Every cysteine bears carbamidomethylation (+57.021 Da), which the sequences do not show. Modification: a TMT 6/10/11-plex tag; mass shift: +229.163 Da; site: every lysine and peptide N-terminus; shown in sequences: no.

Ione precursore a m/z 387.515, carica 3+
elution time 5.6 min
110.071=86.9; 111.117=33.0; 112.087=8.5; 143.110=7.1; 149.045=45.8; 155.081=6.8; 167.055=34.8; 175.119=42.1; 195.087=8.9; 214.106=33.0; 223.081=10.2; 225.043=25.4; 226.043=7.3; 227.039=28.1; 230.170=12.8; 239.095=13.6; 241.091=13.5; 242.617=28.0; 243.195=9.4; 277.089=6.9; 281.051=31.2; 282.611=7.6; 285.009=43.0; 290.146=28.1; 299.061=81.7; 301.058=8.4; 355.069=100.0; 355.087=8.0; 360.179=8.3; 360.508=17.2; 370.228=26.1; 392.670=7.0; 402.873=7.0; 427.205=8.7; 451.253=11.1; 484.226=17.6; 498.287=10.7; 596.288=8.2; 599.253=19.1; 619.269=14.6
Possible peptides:
#1 M[Oxidation]GQDGHDR 99%
PTMs: oxidation on M1; Molecular formula: C42[13C]4H74N15[15N]O17S; Monoisotopic mass: 1159.5243 Da; Share of listed intensity explained: 35%; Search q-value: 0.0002; From protein: Methylmalonyl-CoA mutase, mitochondrial (Mmut, P16332); Organism: Mus musculus; Precursor neutral mass: 1159.523 Da; Stretches of unproven order: G2-Q3
Peak assignments:
| m/z | ion |
|---|---|
| 175.119 | y1 |
| 290.146 | y2 |
| 427.205 | y3 |
| 214.106 | y3^2+ |
| 484.226 | y4 |
| 242.617 | y4^2+ |
| 599.253 | y5 |
| 392.670 | y7^2+ |
| 370.228 | b2-64 |
| 498.287 | b3-64 |
| 110.071 | immonium H |
| 112.087 | immonium R-17 |
| 230.170 | intact tag |

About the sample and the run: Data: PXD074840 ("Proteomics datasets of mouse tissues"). Sample origin: Mus musculus. Sample conditions: strain: C57BL/6N; sex: male and female mixed in TMT set. The peptides come from proteins digested with trypsin. Instrument: Orbitrap Exploris 240 (fragmentation by HCD).